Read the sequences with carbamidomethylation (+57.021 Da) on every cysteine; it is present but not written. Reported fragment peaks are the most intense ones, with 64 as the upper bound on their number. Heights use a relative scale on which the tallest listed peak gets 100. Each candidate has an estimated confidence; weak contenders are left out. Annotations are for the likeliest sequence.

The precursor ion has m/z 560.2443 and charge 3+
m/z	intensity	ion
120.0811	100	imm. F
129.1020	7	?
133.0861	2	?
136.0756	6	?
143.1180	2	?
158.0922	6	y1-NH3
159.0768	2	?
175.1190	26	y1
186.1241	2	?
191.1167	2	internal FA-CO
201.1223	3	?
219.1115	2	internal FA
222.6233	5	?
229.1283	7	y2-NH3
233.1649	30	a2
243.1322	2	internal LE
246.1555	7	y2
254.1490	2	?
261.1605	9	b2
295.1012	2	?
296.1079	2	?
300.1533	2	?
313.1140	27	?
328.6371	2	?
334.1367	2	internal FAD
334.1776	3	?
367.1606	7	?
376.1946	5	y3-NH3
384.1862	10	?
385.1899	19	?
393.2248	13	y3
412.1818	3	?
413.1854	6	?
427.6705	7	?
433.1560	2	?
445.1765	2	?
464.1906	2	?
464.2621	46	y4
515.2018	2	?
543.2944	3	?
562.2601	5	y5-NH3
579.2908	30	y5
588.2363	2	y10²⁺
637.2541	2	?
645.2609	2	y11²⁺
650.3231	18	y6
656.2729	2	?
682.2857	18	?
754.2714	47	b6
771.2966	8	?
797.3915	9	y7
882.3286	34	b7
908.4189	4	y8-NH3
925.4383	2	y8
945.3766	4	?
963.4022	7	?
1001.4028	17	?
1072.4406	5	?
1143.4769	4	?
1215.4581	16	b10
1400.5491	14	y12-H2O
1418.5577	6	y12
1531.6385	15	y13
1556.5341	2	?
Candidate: FLENPDQFADAFAR and a calcium ion in place of two protons (+37.947 Da), position not fixed by the fragments (prob. 90%)
From protein: Catalase-peroxidase (katG, A0A2J8CR15) | Species: Verticillium dahliae | Observed mass: 1677.711 Da

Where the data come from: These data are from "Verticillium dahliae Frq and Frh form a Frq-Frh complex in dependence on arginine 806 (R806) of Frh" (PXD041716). Source species: Verticillium dahliae JR2. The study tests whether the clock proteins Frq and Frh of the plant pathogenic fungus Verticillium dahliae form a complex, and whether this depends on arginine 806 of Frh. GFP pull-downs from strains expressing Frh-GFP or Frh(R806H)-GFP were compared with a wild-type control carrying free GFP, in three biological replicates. Conditions of this sample: strain: JR2; material: mycelium; medium: simulated xylem medium; time: 2 days; extract: GFP pull-down eluate. Proteins were subjected to digestion with trypsin. Data were collected on Q Exactive HF. These are deconvoluted peaks, so an ion of higher charge, the precursor included, can appear at its 1+ m/z.